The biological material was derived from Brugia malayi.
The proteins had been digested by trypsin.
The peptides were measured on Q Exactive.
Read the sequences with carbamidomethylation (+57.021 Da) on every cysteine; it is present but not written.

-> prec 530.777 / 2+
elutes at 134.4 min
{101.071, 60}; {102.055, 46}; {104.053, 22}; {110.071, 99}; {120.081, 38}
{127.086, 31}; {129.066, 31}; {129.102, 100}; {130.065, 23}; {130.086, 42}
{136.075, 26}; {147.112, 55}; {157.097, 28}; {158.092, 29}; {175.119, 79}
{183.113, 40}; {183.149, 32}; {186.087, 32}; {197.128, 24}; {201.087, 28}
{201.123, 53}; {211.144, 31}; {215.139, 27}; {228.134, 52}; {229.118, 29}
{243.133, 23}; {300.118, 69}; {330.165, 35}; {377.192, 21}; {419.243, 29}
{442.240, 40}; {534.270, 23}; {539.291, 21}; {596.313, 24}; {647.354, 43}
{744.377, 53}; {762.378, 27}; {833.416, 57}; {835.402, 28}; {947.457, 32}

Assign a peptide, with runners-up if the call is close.
LNADLDMLR
ID confidence: 99%

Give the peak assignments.
104.053 (imm(M)); 158.092 (y1-NH3); 175.119 (y1); 228.134 (b2); 419.243 (y3); 534.270 (y4); 647.354 (y5); 744.377 (y6-H2O); 762.378 (y6); 833.416 (y7); 947.457 (y8)

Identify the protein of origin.
Bm3908 (Bm3908, A0A0H5SA23), residues 97 to 105; number of other genes with the same peptide: 1.

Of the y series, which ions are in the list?
y1, y3, y4, y5, y6, y7 and y8.